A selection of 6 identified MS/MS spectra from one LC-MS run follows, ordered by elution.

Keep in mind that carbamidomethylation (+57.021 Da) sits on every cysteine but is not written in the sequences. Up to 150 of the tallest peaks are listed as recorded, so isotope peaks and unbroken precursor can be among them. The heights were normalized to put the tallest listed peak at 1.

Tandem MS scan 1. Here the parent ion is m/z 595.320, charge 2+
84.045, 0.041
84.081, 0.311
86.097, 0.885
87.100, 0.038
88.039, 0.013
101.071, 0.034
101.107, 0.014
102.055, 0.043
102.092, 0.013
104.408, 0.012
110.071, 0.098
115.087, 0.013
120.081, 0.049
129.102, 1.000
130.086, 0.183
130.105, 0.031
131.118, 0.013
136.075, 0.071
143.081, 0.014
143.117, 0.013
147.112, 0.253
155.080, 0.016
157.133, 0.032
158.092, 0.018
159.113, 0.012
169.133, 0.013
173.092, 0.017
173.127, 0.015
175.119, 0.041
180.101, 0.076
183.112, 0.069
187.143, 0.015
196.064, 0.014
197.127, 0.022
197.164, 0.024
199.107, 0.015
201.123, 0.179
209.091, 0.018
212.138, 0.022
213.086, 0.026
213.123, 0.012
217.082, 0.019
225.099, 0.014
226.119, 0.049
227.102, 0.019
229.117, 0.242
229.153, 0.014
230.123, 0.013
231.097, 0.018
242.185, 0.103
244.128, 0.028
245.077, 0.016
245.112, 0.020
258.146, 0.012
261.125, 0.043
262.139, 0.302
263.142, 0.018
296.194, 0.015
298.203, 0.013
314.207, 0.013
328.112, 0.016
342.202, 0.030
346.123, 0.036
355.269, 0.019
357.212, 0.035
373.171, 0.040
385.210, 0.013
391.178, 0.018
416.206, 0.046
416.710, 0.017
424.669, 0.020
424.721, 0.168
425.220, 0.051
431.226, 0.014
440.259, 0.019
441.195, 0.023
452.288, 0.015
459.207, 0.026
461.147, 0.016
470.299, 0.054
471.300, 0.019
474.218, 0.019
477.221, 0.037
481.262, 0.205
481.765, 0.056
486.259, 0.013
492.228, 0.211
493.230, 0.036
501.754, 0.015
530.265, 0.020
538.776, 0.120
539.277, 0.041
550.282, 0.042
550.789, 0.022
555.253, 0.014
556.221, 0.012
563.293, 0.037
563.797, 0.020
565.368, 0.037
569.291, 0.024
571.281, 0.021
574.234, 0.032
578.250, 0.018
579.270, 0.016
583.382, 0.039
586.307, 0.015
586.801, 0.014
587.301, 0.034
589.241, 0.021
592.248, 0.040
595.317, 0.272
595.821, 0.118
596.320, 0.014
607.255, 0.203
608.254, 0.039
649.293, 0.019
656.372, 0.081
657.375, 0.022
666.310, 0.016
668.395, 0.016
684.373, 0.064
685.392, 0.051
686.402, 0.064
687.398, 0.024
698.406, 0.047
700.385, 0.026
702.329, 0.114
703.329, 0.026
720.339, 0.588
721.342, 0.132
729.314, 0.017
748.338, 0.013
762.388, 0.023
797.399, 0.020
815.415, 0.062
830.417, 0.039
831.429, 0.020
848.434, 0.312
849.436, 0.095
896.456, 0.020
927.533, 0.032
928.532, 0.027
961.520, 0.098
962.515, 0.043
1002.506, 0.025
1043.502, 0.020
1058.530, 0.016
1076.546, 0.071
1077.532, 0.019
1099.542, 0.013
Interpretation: LDIKLDTEDK
Reliability: high
Explained intensity: 78%
Bond coverage: 9 of 9
Organism: Danio rerio
Stretches of unproven order: none
Interpreted peaks:
- 129.102: y1-18
- 86.097: immonium L/I
- 720.339: y6
- 848.434: y7
- 84.081: immonium K-17
- 262.139: y2
- 595.317: p(2+)
- 147.112: y1
- 229.117: b2
- 492.228: y4
- 481.262: y8(2+)
- 607.255: y5
- 130.086: y1-17
- 201.123: a2
- 424.721: y7(2+)
- 721.342: y6 M+1
- 538.776: y9(2+)
- 595.821: p(2+) M+1
- 702.329: y6-18
- 242.185: internal IK
- 961.520: y8
- 849.436: y7 M+1
- 1076.546: y9
- 481.765: y8(2+) M+1
- 470.299: b4
- 425.220: y7(2+) M+1
- 698.406: b6
- 416.206: y7-17(2+)
- 102.055: immonium E
- 962.515: y8 M+1
- 84.045: immonium E-18
- 539.277: y9(2+) M+1
- 373.171: y3-18
- 608.254: y5 M+1
- 583.382: b5
- 830.417: y7-18
- 87.100: immonium L/I M+1
- 565.368: b5-18
- 493.230: y4 M+1
- 346.123: internal DTE
- 357.212: internal DIK
- 130.105: y1-18 M+1
- 342.202: b3
- 244.128: y2-18
- 459.207: internal LDTE
- 213.086: internal TE-18
- 703.329: y6-18 M+1
- 589.241: y5-18
- 530.265: y9-17(2+)
- 245.112: y2-17
- 217.082: internal DT
- 355.269: internal IKL
- 474.218: y4-18
- 471.300: b4 M+1
- 231.097: internal TE
- 391.178: y3
- 263.142: y2 M+1
- 416.710: y7-17(2+) M+1
- 245.077: internal ED
- 1058.530: y9-18
- 328.112: internal DTE-18
- 461.147: internal DTED
- 452.288: b4-18
- 586.307: p-18(2+)
- 101.107: immonium K
- 586.801: p-17(2+)
- 596.320: p(2+) M+2
- 230.123: b2 M+1
- 88.039: immonium D
- 314.207: a3

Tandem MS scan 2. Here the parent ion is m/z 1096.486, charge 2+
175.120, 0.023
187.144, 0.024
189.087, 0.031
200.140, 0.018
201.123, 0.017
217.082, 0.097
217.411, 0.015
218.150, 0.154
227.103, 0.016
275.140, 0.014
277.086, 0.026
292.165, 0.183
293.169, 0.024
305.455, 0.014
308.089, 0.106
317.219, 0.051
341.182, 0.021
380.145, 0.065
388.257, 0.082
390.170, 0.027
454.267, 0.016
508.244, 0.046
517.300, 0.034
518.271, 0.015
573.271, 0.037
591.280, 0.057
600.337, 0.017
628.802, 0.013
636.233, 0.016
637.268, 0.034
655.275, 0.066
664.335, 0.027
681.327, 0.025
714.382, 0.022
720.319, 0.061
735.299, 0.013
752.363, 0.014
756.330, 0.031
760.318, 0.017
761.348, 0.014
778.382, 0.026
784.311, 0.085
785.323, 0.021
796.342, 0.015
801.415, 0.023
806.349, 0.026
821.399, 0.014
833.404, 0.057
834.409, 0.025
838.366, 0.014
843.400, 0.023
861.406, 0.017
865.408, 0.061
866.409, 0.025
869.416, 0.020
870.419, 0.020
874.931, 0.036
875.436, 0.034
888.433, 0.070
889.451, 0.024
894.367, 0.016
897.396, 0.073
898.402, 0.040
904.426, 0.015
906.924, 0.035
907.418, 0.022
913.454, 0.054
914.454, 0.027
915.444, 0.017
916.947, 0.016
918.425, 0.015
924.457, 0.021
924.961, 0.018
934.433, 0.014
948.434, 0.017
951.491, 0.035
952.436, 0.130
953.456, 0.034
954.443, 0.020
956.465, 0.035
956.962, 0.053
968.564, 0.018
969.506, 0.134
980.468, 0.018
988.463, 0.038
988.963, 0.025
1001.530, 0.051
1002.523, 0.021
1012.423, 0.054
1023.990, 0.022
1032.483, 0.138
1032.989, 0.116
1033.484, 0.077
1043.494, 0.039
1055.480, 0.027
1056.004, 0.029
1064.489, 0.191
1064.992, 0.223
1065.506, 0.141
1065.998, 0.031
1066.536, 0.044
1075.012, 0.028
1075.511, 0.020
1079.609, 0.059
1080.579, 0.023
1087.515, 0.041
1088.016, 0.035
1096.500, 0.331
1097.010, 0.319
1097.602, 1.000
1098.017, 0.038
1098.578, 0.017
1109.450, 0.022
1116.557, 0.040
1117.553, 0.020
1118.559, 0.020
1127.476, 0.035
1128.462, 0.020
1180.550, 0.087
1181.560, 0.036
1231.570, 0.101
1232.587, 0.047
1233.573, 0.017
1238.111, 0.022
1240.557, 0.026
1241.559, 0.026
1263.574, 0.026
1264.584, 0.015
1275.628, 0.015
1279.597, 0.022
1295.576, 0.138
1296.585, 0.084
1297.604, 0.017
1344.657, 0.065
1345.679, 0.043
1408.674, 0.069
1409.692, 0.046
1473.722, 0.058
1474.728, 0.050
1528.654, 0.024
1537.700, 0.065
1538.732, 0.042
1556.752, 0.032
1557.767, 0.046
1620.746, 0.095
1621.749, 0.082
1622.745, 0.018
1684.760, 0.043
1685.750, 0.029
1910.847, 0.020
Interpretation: SEYKM[Oxidation]EIDDLSSNM[Oxidation]EAVAK
Reliability: high
Explained intensity: 40%
Bond coverage: 16 of 18
Stretches of unproven order: S1-E2, A18-K19
Interpreted peaks:
- 1064.992: p-64(2+) M+1
- 1064.489: p-64(2+)
- 218.150: y2
- 1295.576: y12
- 952.436: y9
- 217.082: b2
- 1620.746: y15-64
- 1180.550: y11
- 784.311: b6
- 1296.585: y12 M+1
- 388.257: y4
- 1621.749: y15-64 M+1
- 897.396: b7
- 1408.674: y13
- 655.275: b5
- 380.145: b3
- 1537.700: y14
- 720.319: b6-64
- 865.408: y8
- 833.404: b7-64
- 591.280: b5-64
- 1012.423: b8
- 317.219: y3
- 1001.530: y10-64
- 508.244: b4
- 1684.760: y15
- 898.402: b7 M+1
- 1116.557: y11-64
- 988.463: y17(2+)
- 1181.560: y11 M+1
- 1127.476: b9
- 906.924: y16(2+)
- 517.300: y5
- 637.268: b5-18
- 756.330: b13-17(2+)
- 189.087: a2
- 1685.750: y15 M+1
- 664.335: y6
- 390.170: internal M[Oxidation]EI
- 1240.557: b10
- 1263.574: b11-64
- 778.382: y7
- 1241.559: b10 M+1
- 834.409: b7-64 M+1
- 988.963: y17(2+) M+1
- 866.409: y8 M+1
- 1528.654: b13
- 801.415: y8-64
- 1109.450: b9-18
- 714.382: y7-64
- 1910.847: b17-64
- 1117.553: y11-64 M+1
- 1118.559: y11-64 M+2
- 1622.745: y15-64 M+2
- 200.140: y2-18
- 201.123: y2-17
- 600.337: y6-64
- 948.434: b8-64
- 894.367: b15-17(2+)
- 1264.584: b11-64 M+1
- 761.348: y7-17
- 934.433: y9-18

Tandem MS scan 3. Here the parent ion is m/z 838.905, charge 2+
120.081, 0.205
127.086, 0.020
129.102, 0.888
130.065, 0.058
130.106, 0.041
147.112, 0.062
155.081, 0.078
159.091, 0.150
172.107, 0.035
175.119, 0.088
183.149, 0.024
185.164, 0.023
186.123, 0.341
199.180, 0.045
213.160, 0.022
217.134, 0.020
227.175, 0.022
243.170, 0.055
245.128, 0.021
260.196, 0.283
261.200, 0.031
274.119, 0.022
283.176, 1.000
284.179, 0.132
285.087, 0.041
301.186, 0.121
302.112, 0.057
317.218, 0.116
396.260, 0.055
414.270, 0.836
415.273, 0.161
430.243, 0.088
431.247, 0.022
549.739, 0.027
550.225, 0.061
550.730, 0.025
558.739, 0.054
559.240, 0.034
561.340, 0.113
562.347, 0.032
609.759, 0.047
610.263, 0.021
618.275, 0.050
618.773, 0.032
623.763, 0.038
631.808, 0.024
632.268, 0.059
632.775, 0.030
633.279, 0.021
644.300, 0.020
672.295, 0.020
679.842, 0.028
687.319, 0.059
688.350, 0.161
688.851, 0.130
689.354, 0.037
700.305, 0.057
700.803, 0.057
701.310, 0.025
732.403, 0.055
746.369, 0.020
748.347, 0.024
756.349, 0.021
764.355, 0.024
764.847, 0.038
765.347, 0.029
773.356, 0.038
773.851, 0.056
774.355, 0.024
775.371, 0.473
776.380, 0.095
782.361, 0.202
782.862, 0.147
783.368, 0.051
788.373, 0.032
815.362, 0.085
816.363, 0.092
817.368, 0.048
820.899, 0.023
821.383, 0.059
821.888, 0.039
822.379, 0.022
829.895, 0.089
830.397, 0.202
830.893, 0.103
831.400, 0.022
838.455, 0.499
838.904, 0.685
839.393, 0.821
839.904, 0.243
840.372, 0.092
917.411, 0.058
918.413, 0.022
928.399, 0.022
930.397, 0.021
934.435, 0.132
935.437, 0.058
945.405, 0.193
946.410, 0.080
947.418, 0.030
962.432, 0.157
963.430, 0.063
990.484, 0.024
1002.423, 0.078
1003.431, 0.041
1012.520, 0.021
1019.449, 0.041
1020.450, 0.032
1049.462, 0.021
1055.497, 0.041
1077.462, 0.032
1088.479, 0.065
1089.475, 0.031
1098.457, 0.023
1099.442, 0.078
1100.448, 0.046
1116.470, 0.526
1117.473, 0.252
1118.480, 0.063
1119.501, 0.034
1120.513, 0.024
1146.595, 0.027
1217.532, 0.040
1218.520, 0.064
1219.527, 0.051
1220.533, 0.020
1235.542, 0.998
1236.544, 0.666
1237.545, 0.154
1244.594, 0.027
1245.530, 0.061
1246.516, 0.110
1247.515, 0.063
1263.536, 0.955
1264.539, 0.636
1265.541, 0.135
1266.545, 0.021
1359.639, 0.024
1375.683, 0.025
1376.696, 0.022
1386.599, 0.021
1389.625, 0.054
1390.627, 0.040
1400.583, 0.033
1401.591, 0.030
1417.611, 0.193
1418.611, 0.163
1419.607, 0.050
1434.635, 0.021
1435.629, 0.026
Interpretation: WDTQREEGNFPGKI
Reliability: high
Explained intensity: 68%
Bond coverage: 11 of 13
Organism: Danio rerio
Stretches of unproven order: W1-D2, T3-Q4
Interpreted peaks:
- 283.176: internal PGK
- 1235.542: a10
- 1263.536: b10
- 414.270: y4
- 838.904: p(2+)
- 1236.544: a10 M+1
- 1264.539: b10 M+1
- 1116.470: b9
- 186.123: internal GK
- 260.196: y2
- 1117.473: b9 M+1
- 120.081: immonium F
- 830.397: p-17(2+)
- 945.405: b7
- 1417.611: b12
- 1418.611: b12 M+1
- 415.273: y4 M+1
- 688.350: y12(2+)
- 1237.545: a10 M+2
- 159.091: immonium W
- 1265.541: b10 M+2
- 284.179: internal PGK M+1
- 688.851: y12(2+) M+1
- 317.218: y3
- 561.340: y5
- 1246.516: b10-17
- 830.893: p-17(2+) M+1
- 816.363: b6
- 829.895: p-18(2+)
- 430.243: internal FPGK
- 946.410: b7 M+1
- 155.081: internal PG
- 1099.442: b9-17
- 1002.423: b8
- 1088.479: a9
- 1118.480: b9 M+2
- 1247.515: b10-17 M+1
- 1245.530: b10-18
- 550.225: b9-17(2+)
- 687.319: b5
- 632.268: b10(2+)
- 917.411: a7
- 700.305: b12-18(2+)
- 302.112: b2
- 700.803: b12-18(2+) M+1
- 773.851: b13(2+) M+1
- 396.260: y4-18
- 243.170: y2-17
- 732.403: y7
- 558.739: b9(2+)
- 1389.625: a12
- 1419.607: b12 M+2
- 817.368: b6 M+1
- 1100.448: b9-17 M+1
- 1003.431: b8 M+1
- 1390.627: a12 M+1
- 623.763: b10-17(2+)
- 773.356: b13(2+)
- 764.847: b13-17(2+)
- 689.354: y12(2+) M+2
- 559.240: b9(2+) M+1
- 1400.583: b12-17
- 562.347: y5 M+1
- 261.200: y2 M+1
- 1089.475: a9 M+1
- 947.418: b7 M+2
- 1401.591: b12-17 M+1
- 632.775: b10(2+) M+1
- 765.347: b13-17(2+) M+1
- 679.842: y12-17(2+)
- 1146.595: y10
- 1375.683: y12
- 550.730: b9-17(2+) M+1
- 701.310: b12-18(2+) M+2
- 990.484: y9
- 764.355: b13-18(2+)
- 774.355: b13(2+) M+2
- 1098.457: b9-18
- 431.247: internal FPGK M+1
- 1376.696: y12 M+1
- 831.400: p-17(2+) M+2
- 918.413: a7 M+1
- 274.119: a2
- 1266.545: b10 M+3
- 633.279: b10(2+) M+2
- 245.128: internal FP
- 217.134: internal FP-28
- 127.086: internal PG-28

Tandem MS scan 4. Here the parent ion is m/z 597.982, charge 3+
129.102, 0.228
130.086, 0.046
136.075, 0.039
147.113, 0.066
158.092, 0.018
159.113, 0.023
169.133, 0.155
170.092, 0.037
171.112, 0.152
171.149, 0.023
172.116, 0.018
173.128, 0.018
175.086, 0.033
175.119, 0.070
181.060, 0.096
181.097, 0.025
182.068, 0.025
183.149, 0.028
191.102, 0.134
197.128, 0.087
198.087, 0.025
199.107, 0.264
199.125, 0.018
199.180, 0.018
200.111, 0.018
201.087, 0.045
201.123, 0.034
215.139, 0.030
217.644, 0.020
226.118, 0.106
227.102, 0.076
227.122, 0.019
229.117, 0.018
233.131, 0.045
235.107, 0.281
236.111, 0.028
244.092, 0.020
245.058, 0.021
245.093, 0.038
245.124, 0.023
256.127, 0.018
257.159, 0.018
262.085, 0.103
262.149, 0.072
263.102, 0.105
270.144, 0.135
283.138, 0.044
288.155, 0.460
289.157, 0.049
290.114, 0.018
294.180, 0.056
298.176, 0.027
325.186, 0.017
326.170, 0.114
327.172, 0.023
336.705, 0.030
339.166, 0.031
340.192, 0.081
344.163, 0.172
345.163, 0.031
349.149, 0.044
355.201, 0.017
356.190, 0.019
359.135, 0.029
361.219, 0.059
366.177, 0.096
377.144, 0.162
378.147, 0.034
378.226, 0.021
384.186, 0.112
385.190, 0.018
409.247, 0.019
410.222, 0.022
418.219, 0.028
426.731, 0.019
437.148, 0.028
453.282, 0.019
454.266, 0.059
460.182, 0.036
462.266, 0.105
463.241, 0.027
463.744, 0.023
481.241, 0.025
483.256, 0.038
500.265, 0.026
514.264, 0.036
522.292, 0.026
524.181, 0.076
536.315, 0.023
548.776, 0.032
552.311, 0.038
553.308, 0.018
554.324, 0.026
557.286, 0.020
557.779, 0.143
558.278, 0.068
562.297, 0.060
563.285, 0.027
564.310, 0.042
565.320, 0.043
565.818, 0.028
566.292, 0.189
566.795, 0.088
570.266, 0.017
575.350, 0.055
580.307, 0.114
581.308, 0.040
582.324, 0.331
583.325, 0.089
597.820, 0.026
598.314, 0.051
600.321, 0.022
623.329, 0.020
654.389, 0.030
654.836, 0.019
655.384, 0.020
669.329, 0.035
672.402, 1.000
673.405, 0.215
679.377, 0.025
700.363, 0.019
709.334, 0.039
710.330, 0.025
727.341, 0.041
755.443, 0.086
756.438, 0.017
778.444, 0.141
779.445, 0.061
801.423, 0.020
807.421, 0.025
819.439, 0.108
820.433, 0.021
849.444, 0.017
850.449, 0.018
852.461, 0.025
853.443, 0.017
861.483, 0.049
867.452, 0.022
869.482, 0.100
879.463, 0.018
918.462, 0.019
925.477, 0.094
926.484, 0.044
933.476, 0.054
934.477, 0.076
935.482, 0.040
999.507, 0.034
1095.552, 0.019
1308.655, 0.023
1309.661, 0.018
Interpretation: GAKPEVPVM[Oxidation]PQGTPVPTA
Reliability: fairly high
Explained intensity: 21%
Bond coverage: 9 of 17
Organism: Danio rerio
Stretches of unproven order: G1-K3, P4-E5, P10-T13, P14-V15, T17-A18
Interpreted peaks:
- 288.155: y3
- 582.324: b6
- 778.444: b8
- 270.144: y3-18
- 191.102: y2
- 925.477: b9
- 583.325: b6 M+1
- 340.192: b7(2+)
- 779.445: b8 M+1
- 861.483: b9-64
- 289.157: y3 M+1
- 926.484: b9 M+1
- 564.310: b6-18
- 483.256: b5
- 463.241: b9(2+)
- 679.377: b7
- 1308.655: b13
- 463.744: b9(2+) M+1
- 867.452: y9
- 801.423: b16(2+)
- 654.836: b13(2+)
- 1095.552: y11-18
- 257.159: b3
- 1309.661: b13 M+1
- 850.449: y9-18 M+1
- 849.444: y9-18

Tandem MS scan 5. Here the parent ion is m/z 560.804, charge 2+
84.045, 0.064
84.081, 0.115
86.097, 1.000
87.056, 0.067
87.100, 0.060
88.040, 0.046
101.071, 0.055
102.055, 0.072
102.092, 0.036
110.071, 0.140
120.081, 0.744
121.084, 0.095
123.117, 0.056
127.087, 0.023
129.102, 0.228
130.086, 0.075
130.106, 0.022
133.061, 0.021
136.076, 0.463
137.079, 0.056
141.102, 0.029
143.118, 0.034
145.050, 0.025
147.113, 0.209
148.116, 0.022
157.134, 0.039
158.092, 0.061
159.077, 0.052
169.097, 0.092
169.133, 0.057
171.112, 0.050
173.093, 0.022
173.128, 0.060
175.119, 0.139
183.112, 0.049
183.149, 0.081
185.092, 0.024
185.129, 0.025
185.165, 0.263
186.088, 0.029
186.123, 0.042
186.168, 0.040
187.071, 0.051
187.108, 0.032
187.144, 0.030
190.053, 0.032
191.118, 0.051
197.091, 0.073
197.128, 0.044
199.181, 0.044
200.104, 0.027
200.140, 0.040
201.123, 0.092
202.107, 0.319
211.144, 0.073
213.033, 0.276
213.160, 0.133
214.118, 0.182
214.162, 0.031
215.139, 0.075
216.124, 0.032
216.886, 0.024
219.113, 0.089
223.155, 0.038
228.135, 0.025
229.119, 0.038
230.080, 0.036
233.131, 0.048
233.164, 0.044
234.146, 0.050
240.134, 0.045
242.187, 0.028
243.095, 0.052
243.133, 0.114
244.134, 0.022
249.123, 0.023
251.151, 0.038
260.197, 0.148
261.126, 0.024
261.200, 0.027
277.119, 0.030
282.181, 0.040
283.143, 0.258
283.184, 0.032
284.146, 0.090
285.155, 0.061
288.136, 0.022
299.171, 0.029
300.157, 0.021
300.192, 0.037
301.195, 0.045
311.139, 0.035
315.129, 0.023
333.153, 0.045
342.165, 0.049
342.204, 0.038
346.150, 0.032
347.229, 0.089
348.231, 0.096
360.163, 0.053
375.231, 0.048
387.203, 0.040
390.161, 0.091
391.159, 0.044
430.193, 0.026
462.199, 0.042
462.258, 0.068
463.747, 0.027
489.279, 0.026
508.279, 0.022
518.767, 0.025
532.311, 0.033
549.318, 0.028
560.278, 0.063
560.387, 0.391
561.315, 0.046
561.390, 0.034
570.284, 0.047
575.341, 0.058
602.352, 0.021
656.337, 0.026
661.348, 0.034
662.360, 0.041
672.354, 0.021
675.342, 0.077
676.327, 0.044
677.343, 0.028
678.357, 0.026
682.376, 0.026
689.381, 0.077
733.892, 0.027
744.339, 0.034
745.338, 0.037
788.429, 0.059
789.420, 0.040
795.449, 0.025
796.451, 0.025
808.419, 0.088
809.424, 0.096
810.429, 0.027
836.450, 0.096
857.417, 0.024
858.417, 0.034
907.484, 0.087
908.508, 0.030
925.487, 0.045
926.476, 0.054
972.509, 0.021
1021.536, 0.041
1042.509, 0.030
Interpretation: VNAFNLSDLK
Reliability: high
Explained intensity: 34%
Bond coverage: 9 of 9
Organism: Danio rerio
Stretches of unproven order: none
Interpreted peaks:
- 86.097: immonium L/I
- 120.081: immonium F
- 129.102: y1-18
- 147.113: y1
- 214.118: b2
- 260.197: y2
- 84.081: immonium K-17
- 836.450: y7
- 121.084: immonium F M+1
- 907.484: y8
- 689.381: y6
- 130.086: y1-17
- 197.091: b2-17
- 462.258: y4
- 87.056: immonium N
- 285.155: b3
- 87.100: immonium L/I M+1
- 575.341: y5
- 375.231: y3
- 88.040: immonium D
- 333.153: internal NAF
- 186.123: a2
- 1021.536: y9
- 242.187: y2-18
- 261.200: y2 M+1
- 430.193: internal NLSD
- 130.106: y1-18 M+1
- 148.116: y1 M+1
- 672.354: y6-17
Further peaks fit a co-eluting peptide: FYFENALSK/2 at m/z 559.78, with y2 234.146, b2 311.139, y3 347.229, y5 532.311, y6 661.348, y7 808.419

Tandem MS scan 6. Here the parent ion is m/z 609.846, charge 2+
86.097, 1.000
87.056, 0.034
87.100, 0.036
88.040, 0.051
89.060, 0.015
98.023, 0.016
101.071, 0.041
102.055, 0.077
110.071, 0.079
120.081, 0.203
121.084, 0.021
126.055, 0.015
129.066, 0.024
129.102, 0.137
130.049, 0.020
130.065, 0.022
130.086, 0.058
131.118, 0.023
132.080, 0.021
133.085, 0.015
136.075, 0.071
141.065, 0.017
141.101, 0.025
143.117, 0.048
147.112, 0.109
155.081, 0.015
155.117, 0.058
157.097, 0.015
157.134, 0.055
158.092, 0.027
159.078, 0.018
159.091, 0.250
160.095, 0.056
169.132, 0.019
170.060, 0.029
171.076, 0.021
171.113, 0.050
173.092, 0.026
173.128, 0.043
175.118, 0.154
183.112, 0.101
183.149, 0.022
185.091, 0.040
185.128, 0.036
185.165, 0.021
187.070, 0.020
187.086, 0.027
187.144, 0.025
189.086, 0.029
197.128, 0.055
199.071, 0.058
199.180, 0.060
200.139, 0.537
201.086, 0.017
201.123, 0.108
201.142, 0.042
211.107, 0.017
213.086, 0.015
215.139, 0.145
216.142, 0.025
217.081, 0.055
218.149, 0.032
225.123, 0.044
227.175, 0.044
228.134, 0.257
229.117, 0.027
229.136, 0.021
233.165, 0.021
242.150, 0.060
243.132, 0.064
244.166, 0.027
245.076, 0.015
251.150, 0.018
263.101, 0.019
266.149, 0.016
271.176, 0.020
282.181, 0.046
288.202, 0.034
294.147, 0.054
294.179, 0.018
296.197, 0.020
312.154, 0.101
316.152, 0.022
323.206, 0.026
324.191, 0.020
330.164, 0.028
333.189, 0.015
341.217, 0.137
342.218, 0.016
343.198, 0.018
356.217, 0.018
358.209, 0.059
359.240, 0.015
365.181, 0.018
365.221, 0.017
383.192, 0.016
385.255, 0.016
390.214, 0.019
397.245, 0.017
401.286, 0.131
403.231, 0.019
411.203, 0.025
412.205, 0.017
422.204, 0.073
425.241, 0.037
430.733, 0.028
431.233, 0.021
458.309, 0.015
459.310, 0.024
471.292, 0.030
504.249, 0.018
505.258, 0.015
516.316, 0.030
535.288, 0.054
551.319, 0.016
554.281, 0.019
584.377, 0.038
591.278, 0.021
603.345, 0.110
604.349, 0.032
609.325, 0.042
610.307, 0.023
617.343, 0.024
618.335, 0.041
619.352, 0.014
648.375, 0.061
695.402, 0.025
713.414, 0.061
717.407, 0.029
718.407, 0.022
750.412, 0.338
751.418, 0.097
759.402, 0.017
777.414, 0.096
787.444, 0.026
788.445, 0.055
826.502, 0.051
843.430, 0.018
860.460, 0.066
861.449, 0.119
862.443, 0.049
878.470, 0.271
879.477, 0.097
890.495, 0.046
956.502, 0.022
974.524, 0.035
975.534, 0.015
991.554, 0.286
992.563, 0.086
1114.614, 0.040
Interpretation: NLLQFSDLLR
Reliability: high
Explained intensity: 54%
Bond coverage: 8 of 9
Organism: Danio rerio
Stretches of unproven order: N1-L2
Interpreted peaks:
- 86.097: immonium L/I
- 200.139: a2
- 750.412: y6
- 991.554: y8
- 878.470: y7
- 228.134: b2
- 120.081: immonium F
- 175.118: y1
- 341.217: b3
- 401.286: y3
- 861.449: y7-17
- 603.345: y5
- 201.123: internal DL-28
- 751.418: y6 M+1
- 879.477: y7 M+1
- 992.563: y8 M+1
- 860.460: y7-18
- 242.150: internal LQ
- 199.180: internal LL-28
- 88.040: immonium D
- 227.175: internal LL
- 201.142: a2 M+1
- 101.071: immonium Q
- 87.100: immonium L/I M+1
- 974.524: y8-17
- 288.202: y2
- 87.056: a1
- 604.349: y5 M+1
- 516.316: y4
- 430.733: y7-18(2+)
- 158.092: y1-17
- 229.117: internal DL
- 323.206: b3-18
- 316.152: internal SDL
- 229.136: b2 M+1
- 431.233: y7-18(2+) M+1
- 121.084: immonium F M+1
- 271.176: y2-17
- 324.191: b3-17
- 211.107: b2-17
- 342.218: b3 M+1
- 975.534: y8-17 M+1

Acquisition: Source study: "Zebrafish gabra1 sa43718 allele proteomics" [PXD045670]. The sample was prepared from Danio rerio. TCA precipitation, PreOmics iST tryptic digestion, C18 nanoLC (180 min gradient), Q Exactive Plus DDA top10 positive mode, label-free spectral counts. The sample: material: whole brain homogenate. The enzyme used for digestion was trypsin.